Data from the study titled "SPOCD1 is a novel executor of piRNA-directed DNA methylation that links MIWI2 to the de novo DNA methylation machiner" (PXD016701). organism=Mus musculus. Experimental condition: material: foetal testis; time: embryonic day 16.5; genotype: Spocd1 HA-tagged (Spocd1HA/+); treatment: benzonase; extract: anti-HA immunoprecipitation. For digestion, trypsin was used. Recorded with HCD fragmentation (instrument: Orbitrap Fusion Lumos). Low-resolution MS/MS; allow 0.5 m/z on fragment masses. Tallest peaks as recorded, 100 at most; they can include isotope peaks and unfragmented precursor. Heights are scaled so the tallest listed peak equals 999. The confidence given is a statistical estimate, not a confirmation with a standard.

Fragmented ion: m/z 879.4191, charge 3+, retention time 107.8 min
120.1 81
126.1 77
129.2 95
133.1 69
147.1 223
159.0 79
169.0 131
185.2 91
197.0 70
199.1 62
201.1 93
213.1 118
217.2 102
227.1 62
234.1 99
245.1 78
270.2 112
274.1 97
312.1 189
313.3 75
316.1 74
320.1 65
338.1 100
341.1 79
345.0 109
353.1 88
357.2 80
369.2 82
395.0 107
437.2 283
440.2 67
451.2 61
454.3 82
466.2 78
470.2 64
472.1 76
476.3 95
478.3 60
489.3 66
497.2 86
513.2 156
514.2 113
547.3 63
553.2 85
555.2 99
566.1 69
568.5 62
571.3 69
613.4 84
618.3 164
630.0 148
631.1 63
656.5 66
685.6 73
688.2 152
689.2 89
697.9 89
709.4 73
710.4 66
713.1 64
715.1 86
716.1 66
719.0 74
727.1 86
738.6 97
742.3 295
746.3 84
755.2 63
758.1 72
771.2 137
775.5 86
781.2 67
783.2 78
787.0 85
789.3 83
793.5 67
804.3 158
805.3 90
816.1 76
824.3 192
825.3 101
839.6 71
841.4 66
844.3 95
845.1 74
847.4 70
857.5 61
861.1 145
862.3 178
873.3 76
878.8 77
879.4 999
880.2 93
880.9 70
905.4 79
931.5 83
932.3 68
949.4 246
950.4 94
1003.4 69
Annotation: 147.1 y1 +K; 234.1 y2 +S; 476.3 y4 +LE; 547.3 y5 +A; 618.3 y6 +A; 804.3 y7 +W; 746.3 y13++; 844.3 y15++ +PV; 338.1 b3 +HAE; 437.2 b4 +V; 316.1 b6++ +PP; 789.3 b8 +GT; 949.4 b9 +C(cam); 320.1 b3-H2O; 120.1 imm F; 159.0 imm W; 805.3 y7 iso1; 950.4 b9 iso1
First choice: HAEVPPGTC(cam)PVDPFEAQWAALESK
ID confidence: 99%
Precursor mass error: -0.8 ppm | Share of listed intensity explained: 21% | Cleavages seen: 12 of 23 | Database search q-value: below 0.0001 | Source protein: Protein numb homolog (Numb, Q9QZS3) | Position in protein: 605-628 | Residues the ladder does not order: H1-E3, G7-T8, P10-V11, D12-Q17, L21-E22